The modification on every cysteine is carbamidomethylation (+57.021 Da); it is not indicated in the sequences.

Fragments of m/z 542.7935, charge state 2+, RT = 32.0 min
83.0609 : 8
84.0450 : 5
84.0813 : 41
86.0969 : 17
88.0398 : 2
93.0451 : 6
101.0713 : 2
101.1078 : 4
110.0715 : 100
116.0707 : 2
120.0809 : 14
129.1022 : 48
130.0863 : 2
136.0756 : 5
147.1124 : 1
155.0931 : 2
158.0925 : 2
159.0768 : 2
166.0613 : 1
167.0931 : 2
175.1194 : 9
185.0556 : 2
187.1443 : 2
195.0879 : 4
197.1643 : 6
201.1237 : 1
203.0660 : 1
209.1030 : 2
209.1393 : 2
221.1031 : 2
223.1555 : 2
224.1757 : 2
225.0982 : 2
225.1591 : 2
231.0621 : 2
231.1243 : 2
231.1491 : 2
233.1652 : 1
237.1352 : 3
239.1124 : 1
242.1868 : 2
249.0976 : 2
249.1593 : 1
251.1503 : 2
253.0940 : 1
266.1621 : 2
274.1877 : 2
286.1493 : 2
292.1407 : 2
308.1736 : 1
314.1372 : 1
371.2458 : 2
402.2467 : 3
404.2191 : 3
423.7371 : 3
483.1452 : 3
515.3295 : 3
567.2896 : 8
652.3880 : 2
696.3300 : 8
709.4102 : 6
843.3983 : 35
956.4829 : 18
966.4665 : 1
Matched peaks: 175.1194 -> y1 | 404.2191 -> y3 | 567.2896 -> y4 | 696.3300 -> y5 | 843.3983 -> y6 | 956.4829 -> y7 | 242.1868 -> b2 | 158.0925 -> y1-NH3 | 286.1493 -> y2-NH3 | 224.1757 -> b2-H2O | 225.1591 -> b2-NH3 | 371.2458 -> b3-H2O | 101.1078 -> a1 | 84.0450 -> imm(E-H2O) | 84.0813 -> imm(K-NH3) | 86.0969 -> imm(L/I) | 101.0713 -> imm(Q) | 120.0809 -> imm(F) | 136.0756 -> imm(Y)
First choice: KLFEYTQR
Match confidence: very strong, 99%
Chemical formula: C50H77N13O14; Mass error: +1.1 ppm; Share of listed intensity explained: 42%; Cleavages seen: 6 of 7; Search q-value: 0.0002; Species: Dreissena polymorpha; Measured neutral mass: 1083.572 Da

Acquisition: Species of origin: Dreissena polymorpha. Proteins were proteolysed with trypsin. Spectra were acquired on Q Exactive HF.